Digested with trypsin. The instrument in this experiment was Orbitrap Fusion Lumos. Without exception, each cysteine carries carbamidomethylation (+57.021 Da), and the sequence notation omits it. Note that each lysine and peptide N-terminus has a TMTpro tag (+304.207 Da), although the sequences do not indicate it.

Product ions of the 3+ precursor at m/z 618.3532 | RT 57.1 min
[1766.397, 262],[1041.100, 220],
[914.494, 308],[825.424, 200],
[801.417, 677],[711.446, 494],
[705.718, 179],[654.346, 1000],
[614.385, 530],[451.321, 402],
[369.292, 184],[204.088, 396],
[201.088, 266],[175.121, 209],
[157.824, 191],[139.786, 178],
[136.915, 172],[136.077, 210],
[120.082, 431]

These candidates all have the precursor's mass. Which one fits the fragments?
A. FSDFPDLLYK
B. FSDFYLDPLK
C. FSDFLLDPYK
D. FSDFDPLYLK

Candidate C: FSDFLLDPYK. Series b and y, matched ions: 4 for A, 3 for B, 6 for C and 3 for D.

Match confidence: 0.99
Fragment assignments: 654.346: b3+ | 801.417: b4+ | 614.385: y2+ | 711.446: y3+ | 120.082: immonium F | 451.321: y1+ | 914.494: b5+ | 136.077: immonium Y